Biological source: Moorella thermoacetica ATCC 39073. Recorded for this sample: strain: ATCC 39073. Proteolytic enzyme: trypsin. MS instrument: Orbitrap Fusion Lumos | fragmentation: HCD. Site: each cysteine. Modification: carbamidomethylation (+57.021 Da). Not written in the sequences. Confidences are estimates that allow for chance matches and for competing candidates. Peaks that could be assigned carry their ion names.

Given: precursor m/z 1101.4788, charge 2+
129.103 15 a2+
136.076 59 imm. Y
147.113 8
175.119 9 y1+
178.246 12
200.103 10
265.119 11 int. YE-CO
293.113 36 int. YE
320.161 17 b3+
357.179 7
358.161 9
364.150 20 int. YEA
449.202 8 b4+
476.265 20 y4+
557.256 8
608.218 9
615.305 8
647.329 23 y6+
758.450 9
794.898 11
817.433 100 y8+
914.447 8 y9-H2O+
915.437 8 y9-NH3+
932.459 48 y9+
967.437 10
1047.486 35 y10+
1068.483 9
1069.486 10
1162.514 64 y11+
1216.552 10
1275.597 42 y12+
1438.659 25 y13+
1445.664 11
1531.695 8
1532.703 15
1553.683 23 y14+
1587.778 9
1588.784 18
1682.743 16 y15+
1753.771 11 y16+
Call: GVYEAEDYIDDDGLGNGPFR
Certainty: 90%
Other candidates: -
Formula: C96H136N24O36; Theoretical neutral mass: 2200.9549 Da; Precursor mass error: -5.4 ppm; Bonds covered: 13 of 19; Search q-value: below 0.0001; Precursor neutral mass: 2200.943 Da; Order not fixed by the main ion series: G1-Y3, G13-L14, G15-N16, G17-F19